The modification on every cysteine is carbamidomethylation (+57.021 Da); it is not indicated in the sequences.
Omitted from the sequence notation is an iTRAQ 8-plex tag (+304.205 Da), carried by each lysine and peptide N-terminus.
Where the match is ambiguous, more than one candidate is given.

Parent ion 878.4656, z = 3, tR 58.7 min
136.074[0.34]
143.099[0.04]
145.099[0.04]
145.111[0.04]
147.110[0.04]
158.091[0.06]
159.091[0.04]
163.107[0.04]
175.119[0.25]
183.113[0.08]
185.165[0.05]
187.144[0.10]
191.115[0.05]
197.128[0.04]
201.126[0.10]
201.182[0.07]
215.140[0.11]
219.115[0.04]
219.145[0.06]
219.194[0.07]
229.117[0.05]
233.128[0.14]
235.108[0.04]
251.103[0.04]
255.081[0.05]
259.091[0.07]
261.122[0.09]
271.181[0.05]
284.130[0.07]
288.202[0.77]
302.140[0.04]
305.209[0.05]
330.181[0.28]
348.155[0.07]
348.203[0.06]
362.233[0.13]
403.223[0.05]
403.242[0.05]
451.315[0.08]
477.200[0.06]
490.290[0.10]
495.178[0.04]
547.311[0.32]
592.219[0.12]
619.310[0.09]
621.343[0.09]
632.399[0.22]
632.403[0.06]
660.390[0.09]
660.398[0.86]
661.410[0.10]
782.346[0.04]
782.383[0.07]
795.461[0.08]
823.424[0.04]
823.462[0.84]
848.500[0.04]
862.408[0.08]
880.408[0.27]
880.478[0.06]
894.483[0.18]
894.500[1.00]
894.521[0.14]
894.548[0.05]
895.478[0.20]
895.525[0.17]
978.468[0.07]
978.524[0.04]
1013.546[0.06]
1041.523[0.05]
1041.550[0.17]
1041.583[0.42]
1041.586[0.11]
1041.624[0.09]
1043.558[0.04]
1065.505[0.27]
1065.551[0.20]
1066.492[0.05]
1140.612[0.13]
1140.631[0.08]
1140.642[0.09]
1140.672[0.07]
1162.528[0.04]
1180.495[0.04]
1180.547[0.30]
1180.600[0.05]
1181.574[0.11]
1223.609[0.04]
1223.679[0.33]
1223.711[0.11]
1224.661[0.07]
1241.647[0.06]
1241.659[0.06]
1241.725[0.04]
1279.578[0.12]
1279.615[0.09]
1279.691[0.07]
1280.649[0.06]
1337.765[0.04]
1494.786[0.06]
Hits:
  GQGIYAFVTLVDSVPYSEDLR, very strong, 99%
Mods: only the fixed ones | Calculated monoisotopic mass: 2632.3691 Da | Precursor error: +2.2 ppm | Matched intensity: 58% | Bond coverage: 16 of 20 | Measured neutral mass: 2632.375 Da
Peak assignments: 136.074 [imm(Y)] | 158.091 [y1-NH3] | 175.119 [y1] | 187.144 [internal TL-CO] | 197.128 [internal VP] | 215.140 [internal TL] | 229.117 [internal DL] | 233.128 [internal PY-CO] | 235.108 [internal YA] | 251.103 [internal YS] | 261.122 [internal PY] | 271.181 [y2-NH3] | 288.202 [y2] | 348.155 [internal PYS] | 362.233 [b1] | 403.223 [y3] | 477.200 [internal PYSE] | 490.290 [b2] | 547.311 [b3] | 619.310 [y5] | 632.403 [a4] | 660.398 [b4] | 795.461 [a5] | 823.462 [b5] | 862.408 [y7-NH3] | 894.500 [b6] | 1041.583 [b7] | 1065.505 [y9] | 1140.631 [b8] | 1162.528 [y10-H2O] | 1180.547 [y10] | 1223.679 [b9-H2O] | 1224.661 [b9-NH3] | 1241.659 [b9] | 1279.615 [y11]

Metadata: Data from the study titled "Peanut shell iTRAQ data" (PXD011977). The origin of the sample is Arachis hypogaea. The peptides come from proteins digested with trypsin. Run on TripleTOF 5600.